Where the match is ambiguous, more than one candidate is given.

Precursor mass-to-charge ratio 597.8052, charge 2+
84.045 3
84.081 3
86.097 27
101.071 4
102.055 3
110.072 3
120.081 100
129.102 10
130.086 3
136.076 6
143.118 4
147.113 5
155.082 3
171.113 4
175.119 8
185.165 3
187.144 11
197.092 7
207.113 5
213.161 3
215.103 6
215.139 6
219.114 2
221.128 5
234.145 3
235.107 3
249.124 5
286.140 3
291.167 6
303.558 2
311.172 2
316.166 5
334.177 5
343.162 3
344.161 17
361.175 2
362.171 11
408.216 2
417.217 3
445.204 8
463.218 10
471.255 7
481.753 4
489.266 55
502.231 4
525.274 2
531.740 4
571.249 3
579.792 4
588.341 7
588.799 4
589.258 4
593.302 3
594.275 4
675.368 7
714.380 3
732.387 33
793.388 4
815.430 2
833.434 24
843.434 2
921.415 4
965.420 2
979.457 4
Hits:
1. [+27.9949]-VSFTGSVPTGSK - 85%
2. other - 15%
PTMs: formylation on the N-terminus; Elemental formula: C52H83N13O19; Precursor error: +2.5 ppm; Intensity explained: 71%; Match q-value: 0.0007; Protein match: 4-trimethylaminobutyraldehyde dehydrogenase (ALDH9A1, Q2KJH9); Observed mass: 1193.596 Da; Stretches of unproven order: V1-S2, S6-V7, P8-T9
Fragment ions: 147.113 (y1); 234.145 (y2); 291.167 (y3); 489.266 (y5); 675.368 (y7); 732.387 (y8); 833.434 (y9); 417.217 (y9^2+); 215.103 (b2); 362.171 (b3); 463.218 (b4); 129.102 (y1-H2O); 130.086 (y1-NH3); 471.255 (y5-H2O); 714.380 (y8-H2O); 815.430 (y9-H2O); 408.216 (y9-H2O^2+); 481.753 (y10-H2O^2+); 197.092 (b2-H2O); 344.161 (b3-H2O); 445.204 (b4-H2O); 502.231 (b5-H2O); 589.258 (b6-H2O); 334.177 (a3); 588.799 (precursor-H2O^2+); 207.113 (SF-CO internal); 221.128 (FT-CO internal); 235.107 (SF internal); 249.124 (FT internal); 343.162 (PTGS internal); 84.081 (Imm-K-NH3); 120.081 (Imm-F)

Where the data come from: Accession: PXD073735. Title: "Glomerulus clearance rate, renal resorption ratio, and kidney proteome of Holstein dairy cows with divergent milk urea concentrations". The sample was taken from Bos taurus. Sample conditions: strain: German Holstein; material: kidney cortex and medulla; medium: total mixed ration, 15% crude protein. The enzyme used for digestion was trypsin. MS used: Q Exactive HF.